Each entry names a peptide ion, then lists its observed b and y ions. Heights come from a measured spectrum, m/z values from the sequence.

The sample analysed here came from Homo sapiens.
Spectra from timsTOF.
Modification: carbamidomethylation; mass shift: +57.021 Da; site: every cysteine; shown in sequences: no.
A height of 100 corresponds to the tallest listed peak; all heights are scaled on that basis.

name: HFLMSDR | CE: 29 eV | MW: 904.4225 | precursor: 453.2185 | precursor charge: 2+
m/z  Intensität  Zuordnung
768.371  100  y6
621.302  83  y5
285.135  49  b2
508.218  44  y4
377.178  39  y3
529.259  29  b4
731.318  19  b6
398.219  19  b3
//

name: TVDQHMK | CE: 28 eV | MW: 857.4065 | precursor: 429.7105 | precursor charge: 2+
m/z  Intensität  Zuordnung
658.298  100  y5
278.153  51  y2
543.271  44  y4
415.212  40  y3
757.366  38  y6
581.268  36  b5
//

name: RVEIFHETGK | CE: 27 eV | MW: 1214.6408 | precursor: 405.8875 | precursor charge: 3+
m/z  Intensität  Zuordnung
645.372  100  b5
782.431  63  b6
535.275  56  b9++
571.283  52  y5
498.303  46  b4
359.680  45  y6++
385.219  43  b3
530.277  35  y9++
305.182  30  y3
391.719  30  b6++
434.225  25  y4
506.764  19  b8++
456.240  15  b7++
416.222  8  y7++
718.352  8  y6
//

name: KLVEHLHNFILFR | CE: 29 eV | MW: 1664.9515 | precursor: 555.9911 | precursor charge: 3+
m/z  Intensität  Zuordnung
712.893  100  y11++
435.271  60  y3
607.356  57  b5
486.275  54  b8++
530.309  53  y8++
946.526  46  y7
473.767  45  y7++
720.440  40  b6
548.355  40  y4
598.838  38  y9++
809.467  31  y6
695.424  27  y5
769.436  26  y12++
1059.610  10  y8
//

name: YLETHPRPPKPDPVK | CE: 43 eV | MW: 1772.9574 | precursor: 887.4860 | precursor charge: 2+
m/z  Intensität  Zuordnung
1497.817  100  y13
343.234  94  y3
644.304  67  b5
555.314  58  y5
1130.668  53  y10
1267.727  48  y11
//

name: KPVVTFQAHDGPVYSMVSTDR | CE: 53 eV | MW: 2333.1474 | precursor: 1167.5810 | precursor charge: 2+
m/z  Intensität  Zuordnung
1211.573  100  y11
800.466  62  b7
525.340  58  b5
672.408  55  b6
871.504  33  b8
1123.589  30  b10
424.292  29  b4
958.430  13  y8
//

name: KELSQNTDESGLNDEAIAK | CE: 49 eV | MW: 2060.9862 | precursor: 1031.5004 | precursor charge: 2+
m/z  Intensität  Zuordnung
646.341  100  y6
402.271  76  y4
371.229  68  b3
586.320  64  b5
760.384  60  y7
1261.591  55  y12
//

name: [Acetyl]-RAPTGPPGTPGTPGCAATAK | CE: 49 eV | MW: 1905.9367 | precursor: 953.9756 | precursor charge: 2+
m/z  Intensität  Zuordnung
678.324  100  y7
877.453  97  b9
621.302  71  y6
876.424  60  y9
1188.568  58  y13
775.377  53  y8
1286.649  42  b14
//

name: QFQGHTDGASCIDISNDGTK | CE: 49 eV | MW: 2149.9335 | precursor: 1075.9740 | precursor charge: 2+
m/z  Intensität  Zuordnung
621.284  100  y6
534.252  92  y5
305.182  90  y3
849.395  69  y8
598.273  65  b5
420.209  61  y4
//

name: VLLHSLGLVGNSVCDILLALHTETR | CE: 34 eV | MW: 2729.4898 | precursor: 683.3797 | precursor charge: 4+
m/z  Intensität  Zuordnung
940.521  100  y8
641.362  84  y11++
721.377  80  y12++
527.306  74  y9++
871.449  60  y15++
595.848  58  b12++
663.419  54  b6
827.437  44  y7
720.440  40  b7
643.316  33  y5
756.400  32  y6
550.335  30  b5
833.524  19  b8
932.593  16  b9
506.257  10  y4
//

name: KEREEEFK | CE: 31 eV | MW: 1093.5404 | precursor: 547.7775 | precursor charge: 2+
m/z  Intensität  Zuordnung
801.374  100  b6
948.442  72  b7
672.331  69  b5
294.181  62  y2
258.145  54  b2
543.289  51  b4
423.224  39  y3
552.266  39  y4
414.246  28  b3
681.309  25  y5
837.410  21  y6
966.453  4  y7
//

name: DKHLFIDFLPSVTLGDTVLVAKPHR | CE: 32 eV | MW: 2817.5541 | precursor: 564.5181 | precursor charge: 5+
m/z  Intensität  Zuordnung
435.229  100  b7++
820.515  76  y7
565.306  73  b9++
653.385  68  y12++
707.431  66  y6
381.188  65  b3
869.452  58  b7
537.326  56  y4
641.341  46  b5
596.844  41  y11++
845.486  41  y16++
409.231  33  y3
608.363  26  y5
919.584  24  y8
1016.520  16  b8
//

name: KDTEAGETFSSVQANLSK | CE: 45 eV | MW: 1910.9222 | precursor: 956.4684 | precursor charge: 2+
m/z  Intensität  Zuordnung
979.437  100  b9
660.367  60  y6
832.368  58  b8
532.309  56  y5
545.257  51  b5
347.229  47  y3
474.219  46  b4
602.278  43  b6
461.272  41  y4
1252.569  31  b12
1181.616  30  y11
731.321  17  b7
846.468  14  y8
//

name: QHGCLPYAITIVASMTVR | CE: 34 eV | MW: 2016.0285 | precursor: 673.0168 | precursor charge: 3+
m/z  Intensität  Zuordnung
593.308  100  y5
520.753  83  b9++
274.187  73  y2
977.545  58  y9
927.414  57  b8
464.211  56  b8++
571.277  55  b10++
856.377  50  b7
664.345  47  y6
876.497  46  y8
1040.498  28  b9
506.276  28  y4
763.413  8  y7
//